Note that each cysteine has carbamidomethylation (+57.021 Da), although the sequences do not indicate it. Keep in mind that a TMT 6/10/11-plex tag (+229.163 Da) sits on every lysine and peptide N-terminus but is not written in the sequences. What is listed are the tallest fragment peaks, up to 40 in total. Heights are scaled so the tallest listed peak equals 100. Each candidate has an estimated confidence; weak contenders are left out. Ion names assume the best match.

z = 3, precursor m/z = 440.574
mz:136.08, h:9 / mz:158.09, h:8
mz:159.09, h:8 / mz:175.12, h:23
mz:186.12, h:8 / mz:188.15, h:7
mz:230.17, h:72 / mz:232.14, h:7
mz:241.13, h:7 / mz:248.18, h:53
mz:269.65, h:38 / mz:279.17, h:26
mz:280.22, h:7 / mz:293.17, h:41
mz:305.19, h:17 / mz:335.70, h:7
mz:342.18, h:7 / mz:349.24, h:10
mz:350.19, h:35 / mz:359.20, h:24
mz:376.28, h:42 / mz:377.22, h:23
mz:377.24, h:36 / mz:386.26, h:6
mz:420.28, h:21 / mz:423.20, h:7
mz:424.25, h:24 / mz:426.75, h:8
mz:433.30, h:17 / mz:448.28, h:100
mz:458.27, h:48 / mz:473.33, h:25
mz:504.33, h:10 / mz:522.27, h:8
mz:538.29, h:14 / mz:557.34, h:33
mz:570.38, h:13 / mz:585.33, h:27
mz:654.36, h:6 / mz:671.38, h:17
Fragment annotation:
* 448.28 = b2
* 230.17 = cleaved tag
* 458.27 = y4-CH4SO
* 293.17 = b3++
* 377.24 = b1
* 350.19 = b4++
* 557.34 = a3
* 585.33 = b3
* 359.20 = y3-CH4SO
* 175.12 = y1
* 420.28 = a2
* 671.38 = y6-CH4SO
* 349.24 = a1
* 522.27 = y4
* 158.09 = y1-NH3
* 423.20 = y3
Possible sequences:
- FAHNVVTM(ox)R - 0.99
Share of listed intensity explained: 57% | Bond coverage: 7 of 8 | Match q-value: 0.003 | From protein: Inter-alpha-trypsin inhibitor heavy chain H3 (ITIH3, Q06033) | Position in protein: 58-66 | Protein's organism: Homo sapiens | Residues whose order the peaks leave open: T7-M8

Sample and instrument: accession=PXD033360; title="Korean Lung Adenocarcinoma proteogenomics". Taxon: Homo sapiens. The sample: material: lung tissue; clinical group: never-smoker lung adenocarcinoma without EGFR or ALK alteration; extract: tryptic peptides, high-pH reversed-phase fraction, global proteome; fraction: 7. Proteins were subjected to digestion with trypsin. Acquisition: HCD on Q Exactive.